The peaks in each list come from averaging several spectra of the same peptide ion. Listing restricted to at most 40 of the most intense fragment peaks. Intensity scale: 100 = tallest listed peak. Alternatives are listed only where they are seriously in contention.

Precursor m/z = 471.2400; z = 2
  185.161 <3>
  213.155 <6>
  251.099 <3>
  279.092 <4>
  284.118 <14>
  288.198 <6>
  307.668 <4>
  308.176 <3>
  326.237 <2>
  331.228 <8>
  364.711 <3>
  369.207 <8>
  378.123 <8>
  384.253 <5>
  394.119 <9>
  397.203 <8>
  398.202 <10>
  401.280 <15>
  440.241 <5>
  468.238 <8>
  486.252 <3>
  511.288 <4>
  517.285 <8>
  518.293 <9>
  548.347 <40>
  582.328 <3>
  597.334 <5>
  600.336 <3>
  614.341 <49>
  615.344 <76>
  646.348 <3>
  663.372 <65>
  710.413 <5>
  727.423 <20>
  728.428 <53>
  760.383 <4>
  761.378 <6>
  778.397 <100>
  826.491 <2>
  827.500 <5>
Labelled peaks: 251.10: a2, 279.09: b2, 288.20: y2, 378.12: int(DDF), 384.25: y3-NH3, 394.12: b3, 401.28: y3, 548.35: y4, 646.35: y5-NH3, 663.37: y5, 760.38: y6-H2O, 761.38: y6-NH3, 778.40: y6
Proposed sequence: YDDFILR, probability 99%
Mods: none | Chemical formula: C44H64N10O13 | Calculated monoisotopic mass: 940.4654 Da | Bonds covered: 5 of 6 | Order not fixed by the main ion series: L6-R7

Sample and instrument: In terms of species, the sample is from Zea mays. Note that fragmentation was by CID.